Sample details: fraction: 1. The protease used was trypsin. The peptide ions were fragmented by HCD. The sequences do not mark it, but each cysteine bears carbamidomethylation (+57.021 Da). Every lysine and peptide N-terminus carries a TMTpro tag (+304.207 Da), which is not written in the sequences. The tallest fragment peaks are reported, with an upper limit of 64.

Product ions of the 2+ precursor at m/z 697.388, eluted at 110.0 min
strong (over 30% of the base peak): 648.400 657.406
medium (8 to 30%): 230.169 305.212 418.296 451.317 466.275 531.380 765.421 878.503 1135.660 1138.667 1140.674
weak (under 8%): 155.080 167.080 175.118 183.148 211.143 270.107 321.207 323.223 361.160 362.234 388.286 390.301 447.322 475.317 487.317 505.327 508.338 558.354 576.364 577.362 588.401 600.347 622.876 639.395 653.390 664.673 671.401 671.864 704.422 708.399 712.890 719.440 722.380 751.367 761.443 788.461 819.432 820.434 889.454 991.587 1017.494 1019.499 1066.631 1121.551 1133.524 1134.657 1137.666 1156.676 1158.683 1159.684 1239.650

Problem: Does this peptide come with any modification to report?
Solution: Yes. To be listed: phosphorylation on S5.

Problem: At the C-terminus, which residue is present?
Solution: Lysine, symbol K.

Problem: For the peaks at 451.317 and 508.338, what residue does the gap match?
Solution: Observed difference: 57.021. Matching residue: glycine (G). Residue mass: 57.021.

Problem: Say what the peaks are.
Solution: 648.400 [precursor-H3PO4++], 418.296 [b1], 765.421 [y5-H3PO4], 451.317 [y1], 305.212 [tag ion], 878.503 [y6-H3PO4], 531.380 [b2], 508.338 [y2], 788.461 [b5-H3PO4], 390.301 [a1], 577.362 [y3-H3PO4], 708.399 [y4-H3PO4], 588.401 [b3], 719.440 [b4]

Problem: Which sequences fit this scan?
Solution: LLGMS(ph)GK - high, 99%

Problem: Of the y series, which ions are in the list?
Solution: y1 and y2.